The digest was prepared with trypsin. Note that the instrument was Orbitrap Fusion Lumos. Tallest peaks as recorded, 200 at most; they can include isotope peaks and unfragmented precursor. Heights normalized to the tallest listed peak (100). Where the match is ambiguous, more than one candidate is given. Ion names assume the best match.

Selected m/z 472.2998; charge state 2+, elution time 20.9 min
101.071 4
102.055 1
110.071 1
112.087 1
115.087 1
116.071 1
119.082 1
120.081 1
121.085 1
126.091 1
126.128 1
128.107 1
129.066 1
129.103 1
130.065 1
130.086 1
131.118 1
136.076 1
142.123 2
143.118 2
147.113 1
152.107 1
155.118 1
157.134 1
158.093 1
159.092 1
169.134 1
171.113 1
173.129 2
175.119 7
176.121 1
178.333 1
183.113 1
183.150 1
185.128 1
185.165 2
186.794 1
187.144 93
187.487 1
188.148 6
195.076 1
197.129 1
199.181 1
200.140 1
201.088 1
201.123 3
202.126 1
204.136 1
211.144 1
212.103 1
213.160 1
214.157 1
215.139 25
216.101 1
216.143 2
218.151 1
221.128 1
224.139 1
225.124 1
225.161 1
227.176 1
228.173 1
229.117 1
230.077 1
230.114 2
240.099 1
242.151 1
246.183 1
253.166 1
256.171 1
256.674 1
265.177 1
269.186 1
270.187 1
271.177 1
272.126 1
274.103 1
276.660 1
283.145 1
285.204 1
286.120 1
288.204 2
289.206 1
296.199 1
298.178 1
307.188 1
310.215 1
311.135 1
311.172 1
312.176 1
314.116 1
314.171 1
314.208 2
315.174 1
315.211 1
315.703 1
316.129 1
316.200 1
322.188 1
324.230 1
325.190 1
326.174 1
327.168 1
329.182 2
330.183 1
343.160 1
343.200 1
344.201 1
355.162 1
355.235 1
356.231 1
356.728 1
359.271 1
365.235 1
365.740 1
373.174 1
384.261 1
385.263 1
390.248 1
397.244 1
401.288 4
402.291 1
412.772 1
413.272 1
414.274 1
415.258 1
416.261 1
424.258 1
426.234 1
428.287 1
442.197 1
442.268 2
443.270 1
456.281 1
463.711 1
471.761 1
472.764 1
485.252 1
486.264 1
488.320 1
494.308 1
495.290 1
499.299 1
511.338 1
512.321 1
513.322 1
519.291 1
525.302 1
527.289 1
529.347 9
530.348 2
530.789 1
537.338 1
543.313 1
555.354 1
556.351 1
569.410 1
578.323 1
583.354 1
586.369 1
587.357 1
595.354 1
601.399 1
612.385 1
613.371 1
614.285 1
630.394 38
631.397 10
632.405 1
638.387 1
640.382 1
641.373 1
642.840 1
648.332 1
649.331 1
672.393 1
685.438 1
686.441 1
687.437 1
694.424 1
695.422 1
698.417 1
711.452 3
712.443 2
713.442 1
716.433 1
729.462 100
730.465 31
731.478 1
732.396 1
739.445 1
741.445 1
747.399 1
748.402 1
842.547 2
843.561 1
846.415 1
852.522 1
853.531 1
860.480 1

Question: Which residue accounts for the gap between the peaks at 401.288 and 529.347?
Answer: Gap: 128.059 | Match: glutamine (Q) | Residue mass: 128.059

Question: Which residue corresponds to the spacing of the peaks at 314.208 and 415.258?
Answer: Difference 101.050, in line with threonine (T) (residue mass 101.048).

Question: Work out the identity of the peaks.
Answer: y(6) (729.462), a(2) (187.144), y(5) (630.394), y(6) isotope (730.465), b(2) (215.139), y(5) isotope (631.397), y(4) (529.347), y(1) (175.119), a(2) isotope (188.148), y(3) (401.288), imm(Q) (101.071), y(6)-H2O (711.452), int. VT (201.123), y(2) (288.204), y(6)-NH3 (712.443), int. IVTQ (442.268), b(2) isotope (216.143), y(4) isotope (530.348), int. VTQ (329.182), b(3) (314.208), y(7) (842.547), int. VT-CO (173.129), int. IV-CO (185.165), int. TQ (230.114), int. VTQ-H2O (311.172), int. TQL (343.200), y(4)-NH3 (512.321), y(3)-NH3 (384.261), y(2)-NH3 (271.177), y(5)-NH3 (613.371), y(6)-H2O(2+) (356.231), b(2)-H2O (197.129), int. QL (242.151), y(5)(2+) (315.703), y(5)-H2O (612.385), int. IV (213.160), y(4)-H2O (511.338), int. VT-H2O (183.113), y(3) isotope (402.291), y(1)-NH3 (158.093), int. LI (227.176), int. LI-CO (199.181), y(7)-H2O(2+) (412.772), int. TQLI (456.281), y(6)-NH3 isotope (713.442), b(4)-H2O (397.244), y(6)(2+) (365.235), b(3)-H2O (296.199), y(5) 2nd isotope (632.405), int. IVTQ isotope (443.270), b(4) (415.258), int. VTQ-H2O isotope (312.176), int. TQ-H2O (212.103), y(1) isotope (176.121), int. TQL-H2O (325.190), int. QL-CO (214.157), b(3) isotope (315.211), y(5)-NH3(2+) (307.188), y(4)(2+) (265.177), y(7)-H2O(2+) isotope (413.272), y(2) isotope (289.206), b(6)-H2O (638.387), y(6)(2+) isotope (365.740), int. VT isotope (202.126), int. TQL isotope (344.201), imm(R-NH3) (112.087), y(4)-NH3 isotope (513.322), y(3)-NH3 isotope (385.263), int. QLI (355.235), b(4) isotope (416.261), int. VTQ isotope (330.183), b(5)-H2O (525.302), b(5) (543.313)

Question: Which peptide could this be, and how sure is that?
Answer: TIVTQLIR, 0.99

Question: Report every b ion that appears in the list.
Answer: b2, b3, b4 and b5.

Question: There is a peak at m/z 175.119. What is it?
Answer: m/z 175.119 is due to y(1), that is, the last residue (R), charge 1+.